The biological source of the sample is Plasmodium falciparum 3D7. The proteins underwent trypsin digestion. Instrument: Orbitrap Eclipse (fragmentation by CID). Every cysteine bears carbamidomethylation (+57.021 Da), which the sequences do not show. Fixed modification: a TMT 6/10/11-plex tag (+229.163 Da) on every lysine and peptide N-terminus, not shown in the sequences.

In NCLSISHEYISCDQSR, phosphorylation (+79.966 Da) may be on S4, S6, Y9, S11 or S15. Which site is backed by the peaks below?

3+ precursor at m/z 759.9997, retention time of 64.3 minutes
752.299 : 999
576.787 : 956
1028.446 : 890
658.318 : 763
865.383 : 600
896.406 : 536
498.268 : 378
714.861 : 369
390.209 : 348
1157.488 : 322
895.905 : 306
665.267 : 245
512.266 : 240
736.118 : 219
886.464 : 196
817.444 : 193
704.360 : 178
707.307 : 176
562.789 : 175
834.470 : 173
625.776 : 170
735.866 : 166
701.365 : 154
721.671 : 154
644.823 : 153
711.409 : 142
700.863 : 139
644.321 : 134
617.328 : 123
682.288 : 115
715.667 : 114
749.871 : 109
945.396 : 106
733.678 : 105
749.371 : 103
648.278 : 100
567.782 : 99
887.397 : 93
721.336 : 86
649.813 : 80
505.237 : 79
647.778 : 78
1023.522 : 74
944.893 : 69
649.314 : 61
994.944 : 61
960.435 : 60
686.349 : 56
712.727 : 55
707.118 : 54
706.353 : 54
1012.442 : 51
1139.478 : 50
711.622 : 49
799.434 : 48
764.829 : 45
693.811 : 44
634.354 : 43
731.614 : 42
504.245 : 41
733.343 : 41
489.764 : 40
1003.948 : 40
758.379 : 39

The residue carrying it is S6: NCLSIS[Phospho]HEYISCDQSR. Agreement with b4 at 704.360 and b5 at 817.444 is found for S6 but not for S4. Agreement with b8(2+) at 625.776, y8 at 1028.446 and y9 at 1157.488 is found for S6 but not for Y9. On the basis of y6 at 752.299, y7 at 865.383 and y8 at 1028.446, the site that fits is S6, not S11.

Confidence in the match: high
Assigned peaks: 390.209 is y3; 505.237 is y4; 665.267 is y5; 752.299 is y6; 865.383 is y7; 1028.446 is y8; 1157.488 is y9; 647.778 is y10(2+); 504.245 is b2; 617.328 is b3; 704.360 is b4; 817.444 is b5; 625.776 is b8(2+); 707.307 is b9(2+); 944.893 is b13(2+); 1139.478 is y9-H2O; 682.288 is y11-H3PO4(2+); 686.349 is b4-H2O; 799.434 is b5-H2O; 886.464 is b6-H3PO4; 1023.522 is b7-H3PO4; 512.266 is b7-H3PO4(2+); 576.787 is b8-H3PO4(2+); 658.318 is b9-H3PO4(2+); 714.861 is b10-H3PO4(2+); 758.379 is b11-H3PO4(2+); 895.905 is b13-H3PO4(2+); 648.278 is y10(2+) M+1; 896.406 is b13-H3PO4(2+) M+1; 945.396 is b13(2+) M+1